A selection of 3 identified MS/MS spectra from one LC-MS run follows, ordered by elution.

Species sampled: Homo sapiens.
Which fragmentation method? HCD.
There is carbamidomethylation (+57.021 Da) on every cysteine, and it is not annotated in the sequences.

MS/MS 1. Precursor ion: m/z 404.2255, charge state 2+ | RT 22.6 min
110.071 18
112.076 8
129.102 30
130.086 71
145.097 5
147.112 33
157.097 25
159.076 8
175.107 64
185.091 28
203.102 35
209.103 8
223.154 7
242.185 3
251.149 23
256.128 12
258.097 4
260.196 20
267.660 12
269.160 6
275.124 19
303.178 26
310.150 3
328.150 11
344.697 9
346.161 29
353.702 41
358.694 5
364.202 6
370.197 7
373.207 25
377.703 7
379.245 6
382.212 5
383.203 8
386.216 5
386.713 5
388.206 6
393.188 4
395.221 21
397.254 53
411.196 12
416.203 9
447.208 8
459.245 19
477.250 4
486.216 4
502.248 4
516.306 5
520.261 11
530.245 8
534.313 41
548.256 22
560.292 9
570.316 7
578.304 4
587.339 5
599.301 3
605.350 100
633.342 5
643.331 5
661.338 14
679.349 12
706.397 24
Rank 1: TTAHHLK [secure]
Peaks accounted for: 110.071 -> imm. H | 129.102 -> y1-H2O | 130.086 -> y1-NH3 | 147.112 -> y1 | 175.107 -> a2 | 185.091 -> b2-H2O | 203.102 -> b2 | 209.103 -> internal AH | 223.154 -> internal HL-CO | 242.185 -> y2-H2O | 251.149 -> internal HL | 256.128 -> b3-H2O | 260.196 -> y2 | 267.660 -> y4++ | 275.124 -> internal HH | 303.178 -> y5++ | 310.150 -> internal TAH | 344.697 -> y6-H2O++ | 346.161 -> internal AHH | 353.702 -> y6++ | 379.245 -> y3-H2O | 383.203 -> a4 | 388.206 -> internal HHL | 393.188 -> b4-H2O | 395.221 -> p-H2O++ | 397.254 -> y3 | 411.196 -> b4 | 447.208 -> internal TAHH | 459.245 -> internal AHHL | 516.306 -> y4-H2O | 520.261 -> a5 | 530.245 -> b5-H2O | 534.313 -> y4 | 548.256 -> b5 | 605.350 -> y5 | 633.342 -> a6 | 643.331 -> b6-H2O | 661.338 -> b6 | 706.397 -> y6

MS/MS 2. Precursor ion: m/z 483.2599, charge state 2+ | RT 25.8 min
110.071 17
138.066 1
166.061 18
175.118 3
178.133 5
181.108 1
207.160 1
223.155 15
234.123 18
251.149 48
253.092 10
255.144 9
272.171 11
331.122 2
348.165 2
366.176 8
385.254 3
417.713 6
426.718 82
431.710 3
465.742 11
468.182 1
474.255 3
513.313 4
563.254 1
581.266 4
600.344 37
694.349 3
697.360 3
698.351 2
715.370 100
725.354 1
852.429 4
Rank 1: LHDSQIPR [secure]
Peaks accounted for: 110.071 -> imm. H | 175.118 -> y1 | 223.155 -> a2 | 251.149 -> b2 | 253.092 -> internal HD | 255.144 -> y2-NH3 | 272.171 -> y2 | 331.122 -> internal DSQ | 348.165 -> b3-H2O | 366.176 -> b3 | 385.254 -> y3 | 417.713 -> y7-H2O++ | 426.718 -> y7++ | 468.182 -> internal HDSQ | 474.255 -> p-H2O++ | 513.313 -> y4 | 563.254 -> b5-H2O | 581.266 -> b5 | 600.344 -> y5 | 694.349 -> b6 | 697.360 -> y6-H2O | 698.351 -> y6-NH3 | 715.370 -> y6 | 852.429 -> y7

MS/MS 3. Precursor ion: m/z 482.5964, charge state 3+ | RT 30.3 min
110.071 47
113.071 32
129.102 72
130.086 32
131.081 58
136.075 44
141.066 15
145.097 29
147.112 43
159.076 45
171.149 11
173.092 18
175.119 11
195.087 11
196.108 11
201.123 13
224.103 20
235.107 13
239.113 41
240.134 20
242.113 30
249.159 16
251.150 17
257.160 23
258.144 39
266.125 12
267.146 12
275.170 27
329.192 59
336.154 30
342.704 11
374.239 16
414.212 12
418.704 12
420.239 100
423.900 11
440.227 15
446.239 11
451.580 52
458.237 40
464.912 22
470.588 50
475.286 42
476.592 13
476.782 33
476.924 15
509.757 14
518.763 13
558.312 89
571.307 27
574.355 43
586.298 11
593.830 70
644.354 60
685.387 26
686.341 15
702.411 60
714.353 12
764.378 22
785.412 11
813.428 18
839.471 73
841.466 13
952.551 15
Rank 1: GTTAYIHQVTVQK [secure]
Peaks accounted for: 110.071 -> imm. H | 129.102 -> y1-H2O | 130.086 -> y1-NH3 | 131.081 -> a2 | 136.075 -> imm. Y | 141.066 -> b2-H2O | 145.097 -> internal TA-CO | 147.112 -> y1 | 159.076 -> b2 | 173.092 -> internal TA | 201.123 -> internal VT | 235.107 -> internal AY | 242.113 -> b3-H2O | 251.150 -> internal IH | 257.160 -> y2-H2O | 258.144 -> y2-NH3 | 266.125 -> internal HQ | 275.170 -> y2 | 336.154 -> internal TAY | 342.704 -> y6-H2O++ | 374.239 -> y3 | 414.212 -> internal YIH | 420.239 -> y7++ | 475.286 -> y4 | 476.592 -> p-H2O+++ | 476.782 -> y8++ | 476.924 -> p-NH3+++ | 558.312 -> y9++ | 574.355 -> y5 | 593.830 -> y10++ | 644.354 -> y11++ | 685.387 -> y6-NH3 | 702.411 -> y6 | 839.471 -> y7 | 952.551 -> y8